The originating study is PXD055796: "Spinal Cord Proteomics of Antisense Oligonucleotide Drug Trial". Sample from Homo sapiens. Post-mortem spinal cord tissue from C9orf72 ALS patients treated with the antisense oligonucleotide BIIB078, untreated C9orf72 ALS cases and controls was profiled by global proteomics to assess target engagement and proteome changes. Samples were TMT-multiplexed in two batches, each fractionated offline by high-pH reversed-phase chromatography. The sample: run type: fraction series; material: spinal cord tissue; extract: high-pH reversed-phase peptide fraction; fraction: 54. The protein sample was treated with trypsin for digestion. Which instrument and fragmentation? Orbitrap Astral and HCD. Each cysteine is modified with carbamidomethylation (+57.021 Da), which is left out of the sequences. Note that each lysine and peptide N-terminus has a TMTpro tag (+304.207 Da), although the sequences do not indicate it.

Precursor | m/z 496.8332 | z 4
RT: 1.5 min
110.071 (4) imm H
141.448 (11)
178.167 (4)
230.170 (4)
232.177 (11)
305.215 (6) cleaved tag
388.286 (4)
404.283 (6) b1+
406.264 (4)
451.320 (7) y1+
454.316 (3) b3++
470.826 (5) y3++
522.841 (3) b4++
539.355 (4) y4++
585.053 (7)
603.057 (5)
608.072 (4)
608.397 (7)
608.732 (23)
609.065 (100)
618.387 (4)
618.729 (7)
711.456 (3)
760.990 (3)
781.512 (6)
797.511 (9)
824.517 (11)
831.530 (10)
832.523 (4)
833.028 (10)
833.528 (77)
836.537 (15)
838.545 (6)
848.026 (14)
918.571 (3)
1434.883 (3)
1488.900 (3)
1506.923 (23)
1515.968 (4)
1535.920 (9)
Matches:
#1 VKAHGKK, probability 90%
Modified residues: only the fixed ones
Elemental formula: C66[13C]28H162N16[15N]8O20
Explained intensity: 8%
Bonds covered: 4 of 6
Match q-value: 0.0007
Observed mass: 1983.304 Da
Residues whose order the peaks leave open: K2-A3, G5-K6